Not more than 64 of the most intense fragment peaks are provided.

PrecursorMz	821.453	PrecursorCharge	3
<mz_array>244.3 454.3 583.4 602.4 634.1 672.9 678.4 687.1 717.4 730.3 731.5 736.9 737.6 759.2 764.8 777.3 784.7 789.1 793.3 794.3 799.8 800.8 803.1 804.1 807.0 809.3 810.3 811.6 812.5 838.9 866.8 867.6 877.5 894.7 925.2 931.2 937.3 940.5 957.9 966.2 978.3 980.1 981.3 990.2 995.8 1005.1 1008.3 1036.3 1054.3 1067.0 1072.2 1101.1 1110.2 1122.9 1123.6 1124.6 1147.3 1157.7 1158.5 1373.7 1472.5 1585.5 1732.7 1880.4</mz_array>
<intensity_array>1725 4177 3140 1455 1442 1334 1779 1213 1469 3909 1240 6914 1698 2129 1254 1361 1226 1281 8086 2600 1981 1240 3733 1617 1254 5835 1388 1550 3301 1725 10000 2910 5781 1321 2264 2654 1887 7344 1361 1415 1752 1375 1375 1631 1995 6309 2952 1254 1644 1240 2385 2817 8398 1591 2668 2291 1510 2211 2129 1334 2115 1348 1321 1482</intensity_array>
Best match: TIAQVLDMTVETAVLFFEPIPK, good
Molecular formula: C115H184N24O33S
Monoisotopic mass: 2461.3178 Da
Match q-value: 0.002
Order taken from the database: T1-A13, P19-I20, P21-K22
Fragment ions:
ion	m/z
y2	244.3
y4	454.3
y5	583.4
b13-H2O++	678.4
y12-H2O++ or b13++	687.1
y6	730.3
y6 isotope	731.5
b14++	736.9
b15-H2O++	784.7
b15++	793.3
b16++	866.8
y7	877.5
b17++	940.5
b18++	1005.1
b20-H2O++	1101.1
b20++	1110.2
b13	1373.7
b16	1732.7

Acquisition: Species in the dataset: Bathymodiolus thermophilus and Bathymodiolus azoricus. Conditions of this sample: material: gill tissue. Protein cleavage by trypsin. The fragment scans are low resolution (about ±0.5 m/z).